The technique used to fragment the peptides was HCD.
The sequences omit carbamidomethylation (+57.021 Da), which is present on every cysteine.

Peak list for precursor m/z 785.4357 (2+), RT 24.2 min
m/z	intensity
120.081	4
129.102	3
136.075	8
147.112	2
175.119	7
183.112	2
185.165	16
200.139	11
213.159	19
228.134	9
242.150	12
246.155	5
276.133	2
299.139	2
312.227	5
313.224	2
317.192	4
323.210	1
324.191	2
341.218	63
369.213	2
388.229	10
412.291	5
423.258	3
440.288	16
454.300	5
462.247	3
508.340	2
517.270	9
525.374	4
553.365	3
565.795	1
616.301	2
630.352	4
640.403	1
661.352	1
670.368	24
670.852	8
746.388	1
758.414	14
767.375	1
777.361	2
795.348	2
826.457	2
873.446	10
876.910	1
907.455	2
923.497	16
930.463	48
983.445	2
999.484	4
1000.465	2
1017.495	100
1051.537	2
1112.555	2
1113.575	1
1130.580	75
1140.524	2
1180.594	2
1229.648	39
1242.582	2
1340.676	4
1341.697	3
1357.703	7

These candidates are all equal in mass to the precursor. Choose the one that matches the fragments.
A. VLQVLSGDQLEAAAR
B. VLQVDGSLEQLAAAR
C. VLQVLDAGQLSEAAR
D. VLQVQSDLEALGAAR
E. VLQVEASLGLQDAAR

Final answer: A, VLQVLSGDQLEAAAR.

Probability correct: 0.99
Identified fragments: 1017.495: y(10)+, 1130.580: y(11)+, 341.218: b(3)+, 930.463: y(9)+, 1229.648: y(12)+, 213.159: b(2)+, 440.288: b(4)+, 185.165: a(2)+, 758.414: y(7)+, 242.150: LQ internal, 200.139: QV-CO internal, 873.446: y(8)+, 388.229: y(4)+, 517.270: y(5)+, 228.134: QV internal, 1357.703: y(13)+, 175.119: y(1)+, 246.155: y(2)+, 454.300: LQVL internal, 412.291: a(4)+, 630.352: y(6)+, 1340.676: y(13)-NH3+, 317.192: y(3)+, 525.374: a(5)+, 999.484: y(10)-H2O+, 423.258: b(4)-NH3+, 553.365: b(5)+, 313.224: a(3)+, 324.191: b(3)-NH3+, 1000.465: y(10)-NH3+, 1112.555: y(11)-H2O+, 640.403: b(6)+, 323.210: b(3)-H2O+, 565.795: y(11)++